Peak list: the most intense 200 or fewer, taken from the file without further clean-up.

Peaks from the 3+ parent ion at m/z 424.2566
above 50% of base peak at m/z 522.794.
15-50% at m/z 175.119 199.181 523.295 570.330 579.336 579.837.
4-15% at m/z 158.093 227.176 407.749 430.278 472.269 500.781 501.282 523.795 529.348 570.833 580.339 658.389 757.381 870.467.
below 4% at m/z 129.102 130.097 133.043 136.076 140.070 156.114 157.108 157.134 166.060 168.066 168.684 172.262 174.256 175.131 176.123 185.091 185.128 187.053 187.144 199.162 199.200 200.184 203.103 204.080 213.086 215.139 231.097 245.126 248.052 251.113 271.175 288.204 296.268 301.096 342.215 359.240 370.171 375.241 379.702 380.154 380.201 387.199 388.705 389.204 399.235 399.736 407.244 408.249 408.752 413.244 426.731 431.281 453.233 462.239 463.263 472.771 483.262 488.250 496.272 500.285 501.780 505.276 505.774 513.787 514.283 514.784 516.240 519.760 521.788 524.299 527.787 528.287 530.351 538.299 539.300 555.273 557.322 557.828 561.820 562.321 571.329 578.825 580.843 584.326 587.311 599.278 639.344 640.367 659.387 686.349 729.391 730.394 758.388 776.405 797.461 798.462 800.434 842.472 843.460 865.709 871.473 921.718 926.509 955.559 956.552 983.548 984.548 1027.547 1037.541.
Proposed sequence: LLTEREVAALR
Confidence: near certain
Alternative assignments: none found
Formula: C55H99N17O17 | Precursor mass error: +5.9 ppm | Share of listed intensity explained: 82% | Observed mass: 1269.748 Da
Peak annotations:
| m/z | ion |
|---|---|
| 157.108 | y1-18 |
| 157.134 | internal AL-28 |
| 158.093 | y1-17 |
| 175.119 | y1 |
| 176.123 | y1 isotope |
| 185.128 | internal AL |
| 187.144 | internal LT-28 |
| 199.181 | a2 |
| 200.184 | a2 isotope |
| 203.103 | internal TE-28 |
| 213.086 | internal TE-18 |
| 215.139 | internal LT |
| 227.176 | b2 |
| 231.097 | internal TE |
| 271.175 | y2-17 |
| 288.204 | y2 |
| 342.215 | y3-17 |
| 359.240 | y3 |
| 387.199 | internal TER |
| 399.235 | y7-17^2 |
| 399.736 | y7-17^2 isotope |
| 407.749 | y7^2 |
| 408.249 | y7^2 isotope |
| 408.752 | y7^2 2nd isotope |
| 430.278 | y4 |
| 431.281 | y4 isotope |
| 463.263 | y8-18^2 |
| 472.269 | y8^2 |
| 472.771 | y8^2 isotope |
| 500.285 | internal LTER |
| 513.787 | y9-18^2 |
| 514.283 | y9-17^2 |
| 514.784 | y9-17^2 isotope |
| 516.240 | internal TERE |
| 522.794 | y9^2 |
| 523.295 | y9^2 isotope |
| 523.795 | y9^2 2nd isotope |
| 524.299 | y9^2 3rd isotope |
| 529.348 | y5 |
| 530.351 | y5 isotope |
| 570.330 | y10-18^2 |
| 570.833 | y10-18^2 isotope |
| 571.329 | y10-18^2 2nd isotope |
| 579.336 | y10^2 |
| 579.837 | y10^2 isotope |
| 580.339 | y10^2 2nd isotope |
| 580.843 | y10^2 3rd isotope |
| 658.389 | y6 |
| 659.387 | y6 isotope |
| 797.461 | y7-17 |
| 798.462 | y7-17 isotope |
| 926.509 | y8-17 |
| 955.559 | a9 |
| 983.548 | b9 |
| 984.548 | b9 isotope |
| 1027.547 | y9-17 |

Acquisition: Sample from Homo sapiens. Experimental condition: material: lens fiber cells; extract: urea-insoluble fraction; lens region: outer nucleus. Peptides were generated by digestion with trypsin. Measured on Q Exactive (HCD).